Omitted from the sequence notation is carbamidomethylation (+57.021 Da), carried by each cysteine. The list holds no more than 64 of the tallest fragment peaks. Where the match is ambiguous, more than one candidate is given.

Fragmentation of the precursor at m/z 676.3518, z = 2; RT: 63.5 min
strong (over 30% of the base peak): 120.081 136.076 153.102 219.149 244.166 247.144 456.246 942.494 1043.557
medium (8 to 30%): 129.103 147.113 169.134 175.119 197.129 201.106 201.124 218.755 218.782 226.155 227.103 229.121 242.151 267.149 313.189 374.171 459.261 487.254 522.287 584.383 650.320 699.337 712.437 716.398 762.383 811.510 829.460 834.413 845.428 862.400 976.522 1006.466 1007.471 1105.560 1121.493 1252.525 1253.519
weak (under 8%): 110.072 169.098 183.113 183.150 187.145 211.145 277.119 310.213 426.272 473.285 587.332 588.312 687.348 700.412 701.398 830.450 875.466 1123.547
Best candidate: FVYPEFLPDPK
Match confidence: almost certain
From protein: Large ribosomal subunit protein bL19m (mRpL19, Q9VHN6); Residues: 64-74; Species: Drosophila melanogaster; Residues the ladder does not order: F1-V2, P4-E5, F6-L7, P8-D9
Peak identities: immonium F 120.081, y1-H2O 129.103, immonium Y 136.076, y1 147.113, internal-LP-CO 183.150, internal-LP 211.145, a2 219.149, y2-H2O 226.155, internal-PE 227.103, y2 244.166, b2 247.144, internal-EF 277.119, internal-PEF 374.171, y4 456.246, internal-PEFL 487.254, internal-PEFLPD 699.337, y6 716.398, y8 942.494, y9 1105.560

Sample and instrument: Sample: Drosophila melanogaster. Recorded for this sample: material: flight muscle. Proteins were digested with trypsin. The spectra come from Q Exactive HF, and fragmentation was by HCD.